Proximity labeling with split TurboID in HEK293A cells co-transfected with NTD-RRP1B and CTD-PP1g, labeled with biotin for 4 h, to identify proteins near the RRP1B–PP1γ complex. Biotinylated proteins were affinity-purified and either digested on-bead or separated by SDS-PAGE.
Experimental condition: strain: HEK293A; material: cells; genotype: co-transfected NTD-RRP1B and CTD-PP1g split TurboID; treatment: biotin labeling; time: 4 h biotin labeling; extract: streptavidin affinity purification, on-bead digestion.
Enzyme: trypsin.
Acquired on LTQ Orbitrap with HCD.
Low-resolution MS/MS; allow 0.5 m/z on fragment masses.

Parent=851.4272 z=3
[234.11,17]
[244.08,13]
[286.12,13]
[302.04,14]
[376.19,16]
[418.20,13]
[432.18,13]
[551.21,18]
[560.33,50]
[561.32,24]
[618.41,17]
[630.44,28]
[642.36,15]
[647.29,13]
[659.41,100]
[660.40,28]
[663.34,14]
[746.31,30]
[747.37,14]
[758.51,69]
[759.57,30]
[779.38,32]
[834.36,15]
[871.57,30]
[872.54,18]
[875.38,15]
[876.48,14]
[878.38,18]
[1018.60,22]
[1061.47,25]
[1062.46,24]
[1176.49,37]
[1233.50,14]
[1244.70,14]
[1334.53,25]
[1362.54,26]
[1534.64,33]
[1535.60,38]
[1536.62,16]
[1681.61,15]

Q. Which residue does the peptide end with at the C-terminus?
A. Residue: lysine (K).

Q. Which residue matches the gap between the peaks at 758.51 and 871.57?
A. The separation is 113.06, consistent with leucine or isoleucine (L/I) at residue mass 113.08.

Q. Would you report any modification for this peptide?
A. No, none to report.

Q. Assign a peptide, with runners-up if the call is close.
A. VIDRFDEGEDGEGDFLVVGSIRK
Confidence in the match: confident

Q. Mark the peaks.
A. {"y(5)": 560.33, "y(6)": 659.41, "y(7)": 758.51, "y(8)": 871.57, "y(9)": 1018.60, "b(7)": 875.38, "b(9)": 1061.47, "b(10)": 1176.49, "b(11)": 1233.50, "b(12)": 1362.54, "b(14)": 1534.64, "b(15)": 1681.61, "y(2)-NH3": 286.12, "y(6)-NH3": 642.36, "b(6) or y(14)^2": 746.31, "y(5) iso1": 561.32, "y(7) iso1": 759.57, "y(8) iso1": 872.54, "b(14) iso1": 1535.60}

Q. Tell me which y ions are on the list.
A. y5, y6, y7, y8 and y9.

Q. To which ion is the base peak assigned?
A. The peak at m/z 659.41 comes from y(6), that is, the last 6 residues (VGSIRK), charge 1+.

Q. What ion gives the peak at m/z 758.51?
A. The signal at m/z 758.51 is annotated y(7): the last 7 residues (VVGSIRK), charge 1+.